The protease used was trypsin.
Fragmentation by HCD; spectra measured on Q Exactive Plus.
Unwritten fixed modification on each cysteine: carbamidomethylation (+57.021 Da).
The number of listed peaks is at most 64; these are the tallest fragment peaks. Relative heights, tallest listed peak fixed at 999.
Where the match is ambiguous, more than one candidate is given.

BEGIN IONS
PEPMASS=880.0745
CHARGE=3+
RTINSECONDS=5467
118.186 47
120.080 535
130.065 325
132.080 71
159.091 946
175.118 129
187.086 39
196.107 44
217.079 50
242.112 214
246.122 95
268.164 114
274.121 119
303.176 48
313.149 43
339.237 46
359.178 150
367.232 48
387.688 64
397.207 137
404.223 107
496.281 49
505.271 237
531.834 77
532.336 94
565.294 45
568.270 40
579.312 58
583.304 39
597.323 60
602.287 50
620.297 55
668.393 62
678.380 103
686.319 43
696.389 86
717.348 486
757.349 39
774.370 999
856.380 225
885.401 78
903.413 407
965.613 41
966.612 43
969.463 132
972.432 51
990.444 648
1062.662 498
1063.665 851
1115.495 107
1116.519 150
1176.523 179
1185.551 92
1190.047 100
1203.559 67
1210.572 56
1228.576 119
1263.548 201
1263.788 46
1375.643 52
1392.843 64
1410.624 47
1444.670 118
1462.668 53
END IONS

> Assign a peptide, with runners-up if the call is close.
GTTPPGGPSTFDLFSWSEGPDTTQR (very strong)

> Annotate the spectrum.
120.080 imm. F, 159.091 imm. W, 175.118 y1, 217.079 int SE, 242.112 b3-H2O, 303.176 y2, 359.178 y6++, 387.688 y7++, 397.207 int TTPP, 404.223 y3, 505.271 y4, 568.270 b7, 602.287 y5-H2O, 620.297 y5, 717.348 y6, 757.349 y7-NH3, 774.370 y7, 885.401 y8-H2O, 903.413 y8, 972.432 y9-H2O, 990.444 y9, 1115.495 b12, 1176.523 y10, 1190.047 y22++, 1210.572 b13-H2O, 1228.576 b13, 1263.548 y11, 1375.643 b14, 1410.624 y12, 1444.670 b15-H2O, 1462.668 b15
Looks chimeric with: VPAVESLPPLPTAVLVR, charge 2, m/z 879.53; its peaks: 268.164 b3, 367.232 b4, 583.304 b6, 696.389 b7, 965.613 y9, 1062.662 y10